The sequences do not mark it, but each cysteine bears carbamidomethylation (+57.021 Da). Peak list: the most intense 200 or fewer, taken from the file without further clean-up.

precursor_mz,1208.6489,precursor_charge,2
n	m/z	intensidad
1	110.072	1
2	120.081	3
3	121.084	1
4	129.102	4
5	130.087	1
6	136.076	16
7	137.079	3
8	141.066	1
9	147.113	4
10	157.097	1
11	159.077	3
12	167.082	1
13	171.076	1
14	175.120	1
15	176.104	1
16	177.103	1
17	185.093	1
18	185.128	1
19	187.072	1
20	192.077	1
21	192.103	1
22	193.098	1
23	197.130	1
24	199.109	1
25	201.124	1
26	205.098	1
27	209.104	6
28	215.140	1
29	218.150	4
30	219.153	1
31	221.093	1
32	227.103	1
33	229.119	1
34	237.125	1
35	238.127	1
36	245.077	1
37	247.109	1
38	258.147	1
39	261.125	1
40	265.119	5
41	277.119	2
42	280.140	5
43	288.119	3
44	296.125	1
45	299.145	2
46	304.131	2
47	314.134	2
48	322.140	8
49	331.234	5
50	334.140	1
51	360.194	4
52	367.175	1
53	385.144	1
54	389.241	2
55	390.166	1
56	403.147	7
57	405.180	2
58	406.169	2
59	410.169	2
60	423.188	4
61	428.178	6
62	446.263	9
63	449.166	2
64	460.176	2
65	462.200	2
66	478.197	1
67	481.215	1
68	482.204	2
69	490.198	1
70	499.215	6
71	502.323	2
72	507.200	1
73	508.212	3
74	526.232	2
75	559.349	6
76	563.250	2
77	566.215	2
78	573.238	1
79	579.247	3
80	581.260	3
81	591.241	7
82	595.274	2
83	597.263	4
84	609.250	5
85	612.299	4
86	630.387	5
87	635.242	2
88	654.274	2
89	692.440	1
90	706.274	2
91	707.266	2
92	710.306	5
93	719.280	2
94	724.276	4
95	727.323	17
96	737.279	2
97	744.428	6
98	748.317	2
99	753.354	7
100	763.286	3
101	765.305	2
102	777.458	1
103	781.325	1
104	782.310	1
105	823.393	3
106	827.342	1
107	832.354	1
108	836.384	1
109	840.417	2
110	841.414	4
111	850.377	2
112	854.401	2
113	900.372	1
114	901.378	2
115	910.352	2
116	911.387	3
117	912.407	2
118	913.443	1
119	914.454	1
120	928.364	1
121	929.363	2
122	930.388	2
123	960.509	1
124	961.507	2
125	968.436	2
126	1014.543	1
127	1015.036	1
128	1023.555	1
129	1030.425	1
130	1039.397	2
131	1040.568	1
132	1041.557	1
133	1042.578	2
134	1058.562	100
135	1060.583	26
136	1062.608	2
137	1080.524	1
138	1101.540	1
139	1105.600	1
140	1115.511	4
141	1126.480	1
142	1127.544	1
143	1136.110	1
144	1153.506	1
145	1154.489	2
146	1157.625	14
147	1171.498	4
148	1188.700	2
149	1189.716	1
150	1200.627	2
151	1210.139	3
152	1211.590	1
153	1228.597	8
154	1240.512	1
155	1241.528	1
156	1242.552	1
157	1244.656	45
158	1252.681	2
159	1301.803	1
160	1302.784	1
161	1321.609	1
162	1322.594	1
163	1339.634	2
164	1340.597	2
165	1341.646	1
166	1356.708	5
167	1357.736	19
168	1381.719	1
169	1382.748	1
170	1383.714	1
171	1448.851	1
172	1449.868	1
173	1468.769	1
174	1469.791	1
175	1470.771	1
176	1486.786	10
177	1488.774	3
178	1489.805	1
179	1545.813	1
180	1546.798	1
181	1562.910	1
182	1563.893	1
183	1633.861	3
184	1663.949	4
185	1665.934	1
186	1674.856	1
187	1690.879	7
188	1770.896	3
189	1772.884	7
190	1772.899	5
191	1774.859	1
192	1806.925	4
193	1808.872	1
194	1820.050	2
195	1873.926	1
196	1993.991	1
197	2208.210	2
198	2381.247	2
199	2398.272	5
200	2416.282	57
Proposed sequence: AHASTEGVTNFLKPSVAGFLLQ[Deamidated]K - uncertain
Observed mass: 2415.283 Da
Annotation: 147.113 y1 | 389.241 y3 | 502.323 y4 | 777.458 y7 | 1188.700 y11 | 1448.851 y13 | 1562.910 y14 | 1663.949 y15 | 1820.050 y17 | 2208.210 y21 | 209.104 b2 | 280.140 b3 | 367.175 b4 | 597.263 b6 | 753.354 b8 | 854.401 b9 | 968.436 b10 | 1115.511 b11 | 1228.597 b12 | 1014.543 b20²⁺ | 129.102 y1-H2O | 130.087 y1-NH3 | 258.147 y2-H2O | 579.247 b6-H2O | 836.384 b9-H2O | 2416.282 parent | 110.072 imm H | 120.081 imm F | 121.084 imm F iso1 | 1015.036 b20²⁺ iso1

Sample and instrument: Sample source (organism): Brachypodium distachyon. Digestion enzyme: trypsin. Analysis was carried out on Q Exactive HF. Fragment m/z values are singly charged equivalents where a charge could be assigned, and as recorded otherwise.